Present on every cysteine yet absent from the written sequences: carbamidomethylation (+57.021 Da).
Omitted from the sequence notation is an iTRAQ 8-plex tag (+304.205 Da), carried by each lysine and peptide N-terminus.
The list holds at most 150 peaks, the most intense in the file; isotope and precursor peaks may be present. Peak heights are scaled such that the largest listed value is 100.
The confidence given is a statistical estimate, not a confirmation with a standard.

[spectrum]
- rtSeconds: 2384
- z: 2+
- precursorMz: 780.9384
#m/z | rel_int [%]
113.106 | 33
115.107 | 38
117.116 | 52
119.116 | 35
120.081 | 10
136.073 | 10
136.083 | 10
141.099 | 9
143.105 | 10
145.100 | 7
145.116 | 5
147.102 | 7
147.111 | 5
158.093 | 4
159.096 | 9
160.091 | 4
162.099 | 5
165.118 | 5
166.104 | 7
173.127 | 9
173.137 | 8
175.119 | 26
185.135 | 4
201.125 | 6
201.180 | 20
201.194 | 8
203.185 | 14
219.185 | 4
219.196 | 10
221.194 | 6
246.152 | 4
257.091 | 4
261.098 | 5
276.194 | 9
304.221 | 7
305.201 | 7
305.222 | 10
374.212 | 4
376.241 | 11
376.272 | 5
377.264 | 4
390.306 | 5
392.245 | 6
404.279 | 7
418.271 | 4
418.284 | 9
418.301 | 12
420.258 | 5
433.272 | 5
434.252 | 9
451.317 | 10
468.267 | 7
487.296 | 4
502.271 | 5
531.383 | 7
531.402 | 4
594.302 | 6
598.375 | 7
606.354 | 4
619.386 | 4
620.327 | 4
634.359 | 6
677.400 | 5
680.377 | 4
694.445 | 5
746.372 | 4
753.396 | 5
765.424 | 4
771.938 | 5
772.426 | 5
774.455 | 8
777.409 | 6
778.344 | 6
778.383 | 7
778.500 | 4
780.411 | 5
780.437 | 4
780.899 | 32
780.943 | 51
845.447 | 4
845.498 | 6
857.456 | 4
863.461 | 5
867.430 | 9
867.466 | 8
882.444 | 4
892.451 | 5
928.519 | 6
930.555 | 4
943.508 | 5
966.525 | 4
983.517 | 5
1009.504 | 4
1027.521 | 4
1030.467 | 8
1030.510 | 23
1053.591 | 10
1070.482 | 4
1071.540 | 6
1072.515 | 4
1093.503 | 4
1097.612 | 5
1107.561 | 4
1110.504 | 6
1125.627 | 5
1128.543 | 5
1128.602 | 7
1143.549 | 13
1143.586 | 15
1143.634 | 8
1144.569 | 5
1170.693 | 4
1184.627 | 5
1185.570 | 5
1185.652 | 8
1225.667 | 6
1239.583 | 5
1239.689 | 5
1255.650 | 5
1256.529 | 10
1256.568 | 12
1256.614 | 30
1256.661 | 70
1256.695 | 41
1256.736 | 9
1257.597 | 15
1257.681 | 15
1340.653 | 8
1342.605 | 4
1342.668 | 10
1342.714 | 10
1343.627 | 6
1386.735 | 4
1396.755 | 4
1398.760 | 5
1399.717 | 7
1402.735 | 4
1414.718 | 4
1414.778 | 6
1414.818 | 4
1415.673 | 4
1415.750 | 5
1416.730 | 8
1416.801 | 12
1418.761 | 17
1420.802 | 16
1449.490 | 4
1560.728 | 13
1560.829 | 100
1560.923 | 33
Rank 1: LLYSSVSNFAR
ID confidence: probable, 90%
PTMs: only the fixed ones
Molecular formula: C64[13C]7H113N18[15N]O20
Precursor mass error: +0.5 ppm
Share of listed intensity explained: 23%
From protein: Clathrin heavy chain (CLTCL1, A0ABI8A1B6)
Residues: 1216-1226
Measured neutral mass: 1559.862 Da
Order not shown by the fragments: S4-V6, S7-A10
Interpreted peaks: 117.116 reporter ion, 780.943 prec 2+, 115.107 reporter ion, 119.116 reporter ion, 113.106 reporter ion, 175.119 y1, 1030.510 y9, 1143.586 y10, 418.301 b1, 136.073 imm Y, 867.430 y8, 531.383 b2, 594.302 y5, 694.445 b3, 772.426 prec-NH3 2+, 390.306 a1, 771.938 prec-H2O 2+, 158.093 y1-NH3

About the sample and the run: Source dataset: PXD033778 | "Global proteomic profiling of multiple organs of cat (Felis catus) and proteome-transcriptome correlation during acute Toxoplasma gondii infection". Organism: Felis catus. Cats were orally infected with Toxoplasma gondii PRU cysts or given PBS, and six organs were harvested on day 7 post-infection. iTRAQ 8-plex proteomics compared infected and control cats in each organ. The protease used was trypsin. Analysis was carried out on TripleTOF 5600.